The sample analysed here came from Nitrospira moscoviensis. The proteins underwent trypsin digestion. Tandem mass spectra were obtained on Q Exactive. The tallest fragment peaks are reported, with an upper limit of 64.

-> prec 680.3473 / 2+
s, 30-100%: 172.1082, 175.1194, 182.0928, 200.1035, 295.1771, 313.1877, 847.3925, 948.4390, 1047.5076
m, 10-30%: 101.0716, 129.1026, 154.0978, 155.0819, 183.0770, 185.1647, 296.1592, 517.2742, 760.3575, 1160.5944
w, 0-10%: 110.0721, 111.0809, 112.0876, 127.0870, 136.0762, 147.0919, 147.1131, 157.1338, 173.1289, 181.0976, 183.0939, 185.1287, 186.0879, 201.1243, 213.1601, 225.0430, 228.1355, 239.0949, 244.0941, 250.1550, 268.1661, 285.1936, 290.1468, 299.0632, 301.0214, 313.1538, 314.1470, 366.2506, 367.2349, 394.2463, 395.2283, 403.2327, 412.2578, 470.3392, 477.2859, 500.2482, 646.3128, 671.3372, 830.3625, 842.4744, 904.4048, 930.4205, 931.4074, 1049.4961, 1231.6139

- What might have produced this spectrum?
  #1 QALVTSNENLDR (prob. 99%)

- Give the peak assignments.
  a1 = 101.07 | imm(R-NH3) = 112.09 | int AL-CO = 157.13 | a2 = 172.11 | int VT-CO = 173.13 | y1 = 175.12 | b2-H2O = 182.09 | b2-NH3 = 183.08 | b2-H2O 13C = 183.09 | int AL = 185.13 | int LV-CO = 185.16 | b2 = 200.10 | int VT = 201.12 | int LV = 213.16 | int NL = 228.14 | int NE = 244.09 | a3 = 285.19 | y2 = 290.15 | b3-H2O = 295.18 | b3-NH3 = 296.16 | b3 = 313.19 | b4-H2O = 394.25 | b4-NH3 = 395.23 | y3 = 403.23 | b4 = 412.26 | y4-NH3 = 500.25 | y4 = 517.27 | y5 = 646.31 | precursor-H2O(2+) = 671.34 | y6 = 760.36 | y7-NH3 = 830.36 | y7 = 847.39 | y8-NH3 = 931.41 | y8 = 948.44 | y9 = 1047.51 | y10 = 1160.59

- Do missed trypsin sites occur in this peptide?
  No site was missed.

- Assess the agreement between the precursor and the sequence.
  Using the theoretical m/z of 680.3468, one obtains an error of +0.8 ppm.

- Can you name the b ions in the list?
  b2, b3 and b4.

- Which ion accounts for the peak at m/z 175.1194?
  Ion y1 is the peak at m/z 175.1194: the last residue (R), charge 1+.